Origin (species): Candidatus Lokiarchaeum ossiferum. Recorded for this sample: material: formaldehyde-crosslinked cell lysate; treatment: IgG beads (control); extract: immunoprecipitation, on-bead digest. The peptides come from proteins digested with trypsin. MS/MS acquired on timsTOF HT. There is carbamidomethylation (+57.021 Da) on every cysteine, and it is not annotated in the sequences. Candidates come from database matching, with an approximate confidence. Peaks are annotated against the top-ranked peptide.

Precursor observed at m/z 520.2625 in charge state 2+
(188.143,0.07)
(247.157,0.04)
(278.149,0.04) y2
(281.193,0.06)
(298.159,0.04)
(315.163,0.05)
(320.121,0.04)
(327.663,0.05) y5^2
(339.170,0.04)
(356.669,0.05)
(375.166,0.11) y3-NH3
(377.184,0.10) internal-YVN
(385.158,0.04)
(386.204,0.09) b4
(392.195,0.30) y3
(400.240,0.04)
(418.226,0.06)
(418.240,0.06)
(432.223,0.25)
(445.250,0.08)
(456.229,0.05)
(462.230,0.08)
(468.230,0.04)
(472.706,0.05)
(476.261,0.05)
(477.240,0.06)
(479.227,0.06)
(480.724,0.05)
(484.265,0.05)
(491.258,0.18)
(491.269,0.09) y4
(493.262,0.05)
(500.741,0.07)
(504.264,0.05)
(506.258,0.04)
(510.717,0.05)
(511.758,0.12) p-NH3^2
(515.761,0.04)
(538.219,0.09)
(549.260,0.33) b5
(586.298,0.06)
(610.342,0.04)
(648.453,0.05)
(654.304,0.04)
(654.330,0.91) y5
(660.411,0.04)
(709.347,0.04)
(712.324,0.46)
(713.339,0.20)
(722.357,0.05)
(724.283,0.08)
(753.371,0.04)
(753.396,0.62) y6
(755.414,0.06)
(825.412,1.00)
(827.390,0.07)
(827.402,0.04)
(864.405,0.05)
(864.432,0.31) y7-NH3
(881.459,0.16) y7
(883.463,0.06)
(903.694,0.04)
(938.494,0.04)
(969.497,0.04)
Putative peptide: ASQVYVNMK
Probability correct: 99%
Modified residues: none; Monoisotopic mass: 1038.5168 Da; Cleavages seen: 6 of 8; Source protein: Bifunctional protein FolD (folD, A0ABY6HMG5)